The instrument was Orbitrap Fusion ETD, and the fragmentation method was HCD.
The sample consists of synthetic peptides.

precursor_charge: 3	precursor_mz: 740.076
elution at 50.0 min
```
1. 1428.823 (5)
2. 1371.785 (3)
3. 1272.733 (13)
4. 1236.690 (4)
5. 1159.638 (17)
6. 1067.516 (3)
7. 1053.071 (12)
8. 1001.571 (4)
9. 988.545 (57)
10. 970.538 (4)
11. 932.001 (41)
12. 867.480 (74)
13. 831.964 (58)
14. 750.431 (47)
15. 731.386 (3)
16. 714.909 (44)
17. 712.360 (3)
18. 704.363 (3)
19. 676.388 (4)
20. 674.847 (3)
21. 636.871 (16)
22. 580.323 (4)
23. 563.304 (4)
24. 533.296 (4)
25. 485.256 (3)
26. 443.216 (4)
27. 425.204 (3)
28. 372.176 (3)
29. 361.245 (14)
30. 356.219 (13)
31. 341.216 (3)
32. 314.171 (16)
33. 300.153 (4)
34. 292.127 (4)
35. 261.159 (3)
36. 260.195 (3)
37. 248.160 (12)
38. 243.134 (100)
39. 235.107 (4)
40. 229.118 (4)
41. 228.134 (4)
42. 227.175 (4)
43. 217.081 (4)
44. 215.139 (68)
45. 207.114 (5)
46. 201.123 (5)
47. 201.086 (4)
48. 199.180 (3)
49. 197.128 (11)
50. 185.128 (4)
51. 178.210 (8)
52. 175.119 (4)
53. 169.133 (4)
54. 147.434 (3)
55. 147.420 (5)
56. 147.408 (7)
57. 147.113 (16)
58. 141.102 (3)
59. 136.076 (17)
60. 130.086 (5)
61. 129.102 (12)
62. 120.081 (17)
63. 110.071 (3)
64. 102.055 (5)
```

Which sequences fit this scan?
LELEAYAGVISALRAQGDLTK (very high, 99%)

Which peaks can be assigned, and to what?
b(2) = 243.13, y(17)++ = 867.48, a(2) = 215.14, y(16)++ = 831.96, y(19)++ = 988.55, y(15)++ = 750.43, y(14)++ = 714.91, y(18)++ = 932.00, y(11) = 1159.64, imm Y = 136.08, y(1) = 147.11, y(12)++ = 636.87, internal-LEA = 314.17, y(3) = 361.25, b(3) = 356.22, y(12) = 1272.73, y(1)-H2O = 129.10, y(2) = 248.16, y(20)++ = 1053.07, internal-IS = 201.12, imm E = 102.06, internal-AY-CO = 207.11, y(1)-NH3 = 130.09, y(14) = 1428.82, y(11)++ = 580.32, internal-EA = 201.09, y(5) = 533.30, internal-YAG = 292.13, y(9) = 1001.57, internal-ELEA = 443.22, internal-DL = 229.12, internal-AGV = 228.13, internal-AL = 185.13, internal-AY = 235.11, b(4) = 485.26, internal-ELE = 372.18, internal-AGVI = 341.22, y(13) = 1371.79

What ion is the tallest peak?
Peak m/z 243.134 -> b(2): the first 2 residues (LE), charge 1+.

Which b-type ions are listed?
b2, b3 and b4.